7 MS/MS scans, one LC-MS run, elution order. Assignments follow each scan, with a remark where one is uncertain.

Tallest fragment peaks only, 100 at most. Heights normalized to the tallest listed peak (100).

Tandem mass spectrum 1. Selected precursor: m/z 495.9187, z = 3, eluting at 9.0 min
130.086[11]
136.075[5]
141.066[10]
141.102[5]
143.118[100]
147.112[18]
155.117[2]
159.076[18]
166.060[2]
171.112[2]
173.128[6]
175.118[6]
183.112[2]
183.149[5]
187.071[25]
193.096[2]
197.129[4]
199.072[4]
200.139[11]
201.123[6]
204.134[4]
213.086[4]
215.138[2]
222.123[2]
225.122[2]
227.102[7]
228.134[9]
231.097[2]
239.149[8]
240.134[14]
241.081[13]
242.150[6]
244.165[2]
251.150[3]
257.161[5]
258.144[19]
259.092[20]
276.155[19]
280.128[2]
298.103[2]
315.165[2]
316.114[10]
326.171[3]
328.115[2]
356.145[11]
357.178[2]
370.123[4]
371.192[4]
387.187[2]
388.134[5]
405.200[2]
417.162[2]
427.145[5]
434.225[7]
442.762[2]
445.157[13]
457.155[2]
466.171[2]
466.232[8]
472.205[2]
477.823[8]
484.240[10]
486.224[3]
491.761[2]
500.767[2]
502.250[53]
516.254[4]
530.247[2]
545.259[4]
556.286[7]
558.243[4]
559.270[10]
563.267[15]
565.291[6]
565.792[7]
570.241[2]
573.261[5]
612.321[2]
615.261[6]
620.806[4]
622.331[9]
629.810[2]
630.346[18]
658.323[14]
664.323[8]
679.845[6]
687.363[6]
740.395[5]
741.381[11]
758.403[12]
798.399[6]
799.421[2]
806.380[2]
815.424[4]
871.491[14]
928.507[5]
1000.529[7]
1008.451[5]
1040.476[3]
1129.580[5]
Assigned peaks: 147.112 y1, 276.155 y2, 405.200 y3, 502.250 y4, 630.346 y5, 758.403 y6, 871.491 y7, 1000.529 y8, 500.767 y8++, 1129.580 y9, 565.291 y9++, 629.810 y10++, 658.323 y11++, 171.112 b1, 228.134 b2, 357.178 b3, 486.224 b4, 615.261 b5, 130.086 y1-NH3, 258.144 y2-H2O, 387.187 y3-H2O, 484.240 y4-H2O, 740.395 y6-H2O, 741.381 y6-NH3, 371.192 y6-NH3++, 491.761 y8-H2O++, 556.286 y9-H2O++, 620.806 y10-H2O++, 143.118 a1, 200.139 a2, 159.076 int(GE-CO), 187.071 int(GE), 227.102 int(PE), 231.097 int(EE-CO), 241.081 int(EE-H2O), 242.150 int(IQ), 257.161 int(QK), 259.092 int(EE), 298.103 int(GEE-H2O), 316.114 int(GEE), 356.145 int(PEE), 370.123 int(EEE-H2O), 388.134 int(EEE), 445.157 int(GEEE), 565.792 y9++ M+1
Proposed peptide: [Carbamidomethyl]-IGEEEIQKPEEK (confidence 90%)
Mods: carbamidomethylation on the N-terminus
Elemental formula: C63H104N16O25
Protein match: Splicing factor 3A subunit 1 (SF3A1, Q15459)
Measured neutral mass: 1484.734 Da

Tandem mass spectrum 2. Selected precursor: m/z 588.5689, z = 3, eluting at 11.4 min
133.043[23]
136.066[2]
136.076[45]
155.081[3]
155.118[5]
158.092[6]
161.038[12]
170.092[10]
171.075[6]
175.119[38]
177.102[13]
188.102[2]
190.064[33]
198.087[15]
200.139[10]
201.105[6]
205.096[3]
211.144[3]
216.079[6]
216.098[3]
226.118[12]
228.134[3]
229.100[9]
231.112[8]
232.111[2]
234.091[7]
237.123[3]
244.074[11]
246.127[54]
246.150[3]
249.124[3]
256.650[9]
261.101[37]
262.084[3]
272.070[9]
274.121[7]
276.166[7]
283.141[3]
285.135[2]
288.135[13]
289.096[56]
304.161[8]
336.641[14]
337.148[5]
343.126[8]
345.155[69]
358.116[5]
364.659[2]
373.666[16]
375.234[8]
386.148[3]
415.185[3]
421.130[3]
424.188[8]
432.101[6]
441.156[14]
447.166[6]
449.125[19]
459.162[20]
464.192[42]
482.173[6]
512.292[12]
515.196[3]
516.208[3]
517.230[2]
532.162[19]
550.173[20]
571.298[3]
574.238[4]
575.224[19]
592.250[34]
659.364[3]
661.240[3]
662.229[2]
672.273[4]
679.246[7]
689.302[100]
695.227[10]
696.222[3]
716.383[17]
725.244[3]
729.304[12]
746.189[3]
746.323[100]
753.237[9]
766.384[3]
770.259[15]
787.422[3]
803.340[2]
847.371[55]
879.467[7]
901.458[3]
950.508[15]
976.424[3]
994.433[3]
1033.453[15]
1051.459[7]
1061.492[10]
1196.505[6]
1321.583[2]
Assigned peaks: 175.119 y1, 304.161 y2, 464.192 y3, 592.250 y4, 689.302 y5, 345.155 y5++, 746.323 y6, 373.666 y6++, 847.371 y7, 424.188 y7++, 994.433 y8, 1051.459 y9, 289.096 b2, 449.125 b3, 550.173 b4, 770.259 b6, 158.092 y1-NH3, 447.166 y3-NH3, 574.238 y4-H2O, 575.224 y4-NH3, 672.273 y5-NH3, 336.641 y5-NH3++, 364.659 y6-H2O++, 415.185 y7-H2O++, 976.424 y8-H2O, 1033.453 y9-H2O, 517.230 y9-H2O++, 1196.505 y10-H2O, 532.162 b4-H2O, 695.227 b5-H2O, 190.064 a1, 261.101 a2, 421.130 a3, 155.081 int(GP), 177.102 int(GF-CO), 205.096 int(GF), 226.118 int(PQ), 231.112 int(FT-H2O), 234.091 int(C[Carbamidomethyl]T-CO), 244.074 int(C[Carbamidomethyl]T-H2O), 249.124 int(FT), 262.084 int(C[Carbamidomethyl]T), 283.141 int(GPQ), 386.148 int(PQC[Carbamidomethyl]), 133.043 immonium C(cam), 136.076 immonium Y
Proposed peptide: [Carbamidomethyl]-C[Carbamidomethyl]AC[Carbamidomethyl]TYGFTGPQC[Carbamidomethyl]ER (confidence 70%)
Measured neutral mass: 1762.685 Da

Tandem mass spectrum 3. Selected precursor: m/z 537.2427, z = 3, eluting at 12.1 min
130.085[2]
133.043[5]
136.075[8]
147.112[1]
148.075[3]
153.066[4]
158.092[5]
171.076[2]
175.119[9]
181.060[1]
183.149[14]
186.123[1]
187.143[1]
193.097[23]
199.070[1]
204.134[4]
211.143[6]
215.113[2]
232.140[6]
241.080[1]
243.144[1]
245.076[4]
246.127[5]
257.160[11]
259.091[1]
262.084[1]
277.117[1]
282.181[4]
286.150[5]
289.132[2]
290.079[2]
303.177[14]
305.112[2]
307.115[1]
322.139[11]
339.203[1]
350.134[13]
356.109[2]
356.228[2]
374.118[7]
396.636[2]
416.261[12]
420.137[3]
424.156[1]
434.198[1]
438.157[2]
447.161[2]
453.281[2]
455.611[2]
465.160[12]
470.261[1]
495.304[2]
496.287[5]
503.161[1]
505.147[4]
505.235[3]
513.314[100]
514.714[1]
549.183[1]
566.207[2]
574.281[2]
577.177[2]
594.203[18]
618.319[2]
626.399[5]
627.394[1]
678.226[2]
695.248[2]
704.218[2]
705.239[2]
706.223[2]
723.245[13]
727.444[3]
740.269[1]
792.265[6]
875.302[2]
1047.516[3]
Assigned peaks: 175.119 y1, 232.140 y2, 303.177 y3, 416.261 y4, 513.314 y5, 257.160 y5++, 626.399 y6, 727.444 y7, 350.134 b2, 465.160 b3, 594.203 b4, 723.245 b5, 158.092 y1-NH3, 215.113 y2-NH3, 286.150 y3-NH3, 496.287 y5-NH3, 705.239 b5-H2O, 193.097 a1, 322.139 a2, 566.207 a4, 695.248 a5, 183.149 int(LP-CO), 211.143 int(LP), 241.080 int(EE-H2O), 245.076 int(ED), 259.091 int(EE), 262.084 int(C[Carbamidomethyl]T), 282.181 int(PIA), 290.079 int(EC[Carbamidomethyl]), 339.203 int(PIAG), 356.109 int(EDE-H2O), 374.118 int(EDE), 503.161 int(EDEE), 133.043 immonium C(cam), 136.075 immonium Y
Proposed peptide: [Carbamidomethyl]-YEDEEC[Carbamidomethyl]TLPIAGR (confidence 70%)
Measured neutral mass: 1608.706 Da

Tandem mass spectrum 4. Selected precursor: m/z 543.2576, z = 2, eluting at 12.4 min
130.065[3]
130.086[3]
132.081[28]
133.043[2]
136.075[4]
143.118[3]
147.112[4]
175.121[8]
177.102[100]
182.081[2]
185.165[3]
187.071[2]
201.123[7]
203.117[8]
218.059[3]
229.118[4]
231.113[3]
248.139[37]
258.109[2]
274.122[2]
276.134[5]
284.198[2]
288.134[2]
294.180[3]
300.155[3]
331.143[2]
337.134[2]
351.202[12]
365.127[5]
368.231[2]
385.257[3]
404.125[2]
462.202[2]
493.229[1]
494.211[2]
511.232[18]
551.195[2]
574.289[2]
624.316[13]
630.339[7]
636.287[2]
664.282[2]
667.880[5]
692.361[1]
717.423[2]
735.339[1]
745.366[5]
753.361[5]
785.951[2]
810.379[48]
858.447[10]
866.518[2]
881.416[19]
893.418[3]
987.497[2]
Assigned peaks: 147.112 y1, 294.180 y2, 351.202 y3, 511.232 y4, 624.316 y5, 753.361 y6, 810.379 y7, 881.416 y8, 276.134 b2, 462.202 b4, 130.086 y1-NH3, 494.211 y4-NH3, 177.102 a1, 248.139 a2, 187.071 int(GE), 218.059 int(C[Carbamidomethyl]G), 258.109 int(AGE), 274.122 int(IC[Carbamidomethyl]), 300.155 int(GEI), 331.143 int(IC[Carbamidomethyl]G), 365.127 int(C[Carbamidomethyl]GF), 133.043 immonium C(cam)
Proposed peptide: [Carbamidomethyl]-FAGEIC[Carbamidomethyl]GFK (confidence 90%)
Mods: carbamidomethylation on the N-terminus and carbamidomethylation on C6
Elemental formula: C49H72N12O14S
Protein match: Isoform 2 of Calsyntenin-1 (CLSTN1, O94985-2)
Measured neutral mass: 1084.501 Da

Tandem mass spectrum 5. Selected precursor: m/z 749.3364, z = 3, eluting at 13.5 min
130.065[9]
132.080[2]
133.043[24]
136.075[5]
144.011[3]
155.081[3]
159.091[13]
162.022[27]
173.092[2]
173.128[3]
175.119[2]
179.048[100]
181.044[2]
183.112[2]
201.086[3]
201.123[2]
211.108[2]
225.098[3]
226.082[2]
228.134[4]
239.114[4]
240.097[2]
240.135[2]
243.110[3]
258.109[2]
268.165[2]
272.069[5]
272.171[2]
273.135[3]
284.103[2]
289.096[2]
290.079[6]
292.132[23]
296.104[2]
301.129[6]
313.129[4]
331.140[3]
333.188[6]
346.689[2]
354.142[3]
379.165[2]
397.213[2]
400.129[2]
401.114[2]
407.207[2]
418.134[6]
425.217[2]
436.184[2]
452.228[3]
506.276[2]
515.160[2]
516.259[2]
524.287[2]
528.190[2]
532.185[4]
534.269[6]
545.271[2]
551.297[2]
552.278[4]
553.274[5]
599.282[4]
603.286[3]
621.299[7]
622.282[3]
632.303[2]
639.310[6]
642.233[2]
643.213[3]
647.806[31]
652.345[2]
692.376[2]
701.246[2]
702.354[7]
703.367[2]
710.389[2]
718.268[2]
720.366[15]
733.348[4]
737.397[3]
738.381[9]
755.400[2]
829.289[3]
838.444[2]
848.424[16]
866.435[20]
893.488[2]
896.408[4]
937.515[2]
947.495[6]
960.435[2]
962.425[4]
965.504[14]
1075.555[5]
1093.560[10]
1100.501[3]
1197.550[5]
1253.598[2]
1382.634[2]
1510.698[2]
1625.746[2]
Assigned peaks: 179.048 y1, 292.132 y2, 379.165 y3, 436.184 y4, 201.086 b2, 552.278 b5, 639.310 b6, 738.381 b7, 866.435 b8, 965.504 b9, 1093.560 b10, 1253.598 b11, 1382.634 b12, 1510.698 b13, 397.213 b4-H2O, 534.269 b5-H2O, 621.299 b6-H2O, 720.366 b7-H2O, 848.424 b8-H2O, 947.495 b9-H2O, 1075.555 b10-H2O, 173.092 a2, 838.444 a8, 937.515 a9, 173.128 int(SL-CO), 183.112 int(SL-H2O), 201.123 int(SL), 225.098 int(HS), 228.134 int(VQ), 239.114 int(TH), 240.097 int(EQ-H2O), 243.110 int(QN), 258.109 int(EQ), 272.069 int(C[Carbamidomethyl]E-H2O), 273.135 int(NW-CO), 289.096 int(QC[Carbamidomethyl]), 290.079 int(C[Carbamidomethyl]E), 301.129 int(NW), 313.129 int(WGS-H2O), 331.140 int(WGS), 425.217 int(THSV), 452.228 int(HSVQ), 532.185 int(C[Carbamidomethyl]EQN), 133.043 immonium C(cam), 159.091 immonium W
Proposed peptide: EAITHSVQVQC[Carbamidomethyl]EQNWGSLC[Carbamidomethyl] (confidence 99%)
Mods: carbamidomethylation on C11 and carbamidomethylation on C19
Elemental formula: C93H144N28O33S2
Protein match: Stanniocalcin-2 (STC2, O76061)
Measured neutral mass: 2244.987 Da

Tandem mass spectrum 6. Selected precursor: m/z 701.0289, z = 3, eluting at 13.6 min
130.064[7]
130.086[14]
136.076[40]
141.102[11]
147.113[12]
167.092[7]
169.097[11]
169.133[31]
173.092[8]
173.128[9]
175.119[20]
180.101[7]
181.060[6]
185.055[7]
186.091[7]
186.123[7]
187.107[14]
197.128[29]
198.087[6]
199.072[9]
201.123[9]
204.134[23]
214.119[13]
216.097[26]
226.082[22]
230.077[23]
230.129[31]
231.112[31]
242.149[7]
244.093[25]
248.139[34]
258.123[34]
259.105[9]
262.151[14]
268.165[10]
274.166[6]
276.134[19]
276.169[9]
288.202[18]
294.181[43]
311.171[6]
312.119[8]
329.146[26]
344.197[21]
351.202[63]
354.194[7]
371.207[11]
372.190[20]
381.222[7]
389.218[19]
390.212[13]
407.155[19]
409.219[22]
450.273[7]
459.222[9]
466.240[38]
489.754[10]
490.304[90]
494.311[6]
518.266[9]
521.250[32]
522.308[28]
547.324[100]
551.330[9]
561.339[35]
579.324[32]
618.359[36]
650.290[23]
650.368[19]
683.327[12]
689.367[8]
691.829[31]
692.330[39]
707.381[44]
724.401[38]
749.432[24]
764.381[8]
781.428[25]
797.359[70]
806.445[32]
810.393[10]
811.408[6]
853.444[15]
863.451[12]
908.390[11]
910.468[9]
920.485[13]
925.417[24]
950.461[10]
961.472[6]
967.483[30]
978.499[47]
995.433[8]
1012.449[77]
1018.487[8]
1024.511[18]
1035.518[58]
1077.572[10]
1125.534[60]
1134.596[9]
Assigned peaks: 147.113 y1, 294.181 y2, 197.128 y3++, 490.304 y4, 561.339 y5, 724.401 y6, 853.444 y7, 967.483 y8, 173.092 b2, 466.240 b4, 579.324 b5, 707.381 b6, 354.194 b6++, 806.445 b7, 920.485 b8, 1035.518 b9, 518.266 b9++, 1134.596 b10, 130.086 y1-NH3, 276.169 y2-H2O, 950.461 y8-NH3, 689.367 b6-H2O, 1018.487 b9-NH3, 551.330 a5, 268.165 int(APV), 329.146 int(VND), 344.197 int(PVF), 407.155 int(NEY), 136.076 immonium Y
Proposed peptide: ATVH[Carbamidomethyl]IQVNDVNEYAPVFK (confidence 45%); [Carbamidomethyl]-ATVHIQVNDVNEYAPVFK (confidence 25%)
Measured neutral mass: 2100.065 Da

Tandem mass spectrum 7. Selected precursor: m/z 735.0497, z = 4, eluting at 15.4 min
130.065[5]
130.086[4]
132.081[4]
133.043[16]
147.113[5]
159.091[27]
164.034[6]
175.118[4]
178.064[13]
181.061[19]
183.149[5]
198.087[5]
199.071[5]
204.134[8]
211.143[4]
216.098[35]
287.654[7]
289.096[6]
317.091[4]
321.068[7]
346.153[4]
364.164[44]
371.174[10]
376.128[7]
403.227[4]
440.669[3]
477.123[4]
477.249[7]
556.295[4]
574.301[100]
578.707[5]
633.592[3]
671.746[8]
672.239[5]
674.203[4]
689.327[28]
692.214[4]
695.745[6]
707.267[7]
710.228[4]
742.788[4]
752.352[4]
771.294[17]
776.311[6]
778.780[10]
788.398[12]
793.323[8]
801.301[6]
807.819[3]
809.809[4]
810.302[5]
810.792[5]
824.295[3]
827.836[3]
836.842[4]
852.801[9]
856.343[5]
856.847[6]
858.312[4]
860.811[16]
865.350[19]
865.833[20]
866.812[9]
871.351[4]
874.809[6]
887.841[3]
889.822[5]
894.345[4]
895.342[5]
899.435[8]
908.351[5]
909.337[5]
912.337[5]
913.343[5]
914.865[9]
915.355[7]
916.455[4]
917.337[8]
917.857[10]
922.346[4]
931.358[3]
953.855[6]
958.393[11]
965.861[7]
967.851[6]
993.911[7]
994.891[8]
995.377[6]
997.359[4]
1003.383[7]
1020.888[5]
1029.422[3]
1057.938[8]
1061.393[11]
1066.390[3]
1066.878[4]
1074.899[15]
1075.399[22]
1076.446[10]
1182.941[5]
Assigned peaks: -
Proposed peptide: no reliable match
Measured neutral mass: 2936.170 Da

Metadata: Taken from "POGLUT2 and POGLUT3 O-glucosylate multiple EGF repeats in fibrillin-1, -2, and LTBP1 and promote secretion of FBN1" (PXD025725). Sample from Homo sapiens. The study maps O-glucosylation of EGF repeats on fibrillin-1, fibrillin-2 and LTBP1 by the O-glucosyltransferases POGLUT2 and POGLUT3. Endogenous FBN1 immunoprecipitated from primary dermal fibroblast medium and recombinant protein fragments expressed in wild-type or POGLUT2/3 double-knockout HEK293T cells were digested and analysed by LC-MS/MS to find and quantify modified peptides. Recorded for this sample: strain: HEK293T; material: recombinant protein purified from conditioned medium; genotype: wild type; protein: FBN1 N-terminal fragment. Digestion: trypsin. Precursors were fragmented using HCD; instrument: Q Exactive.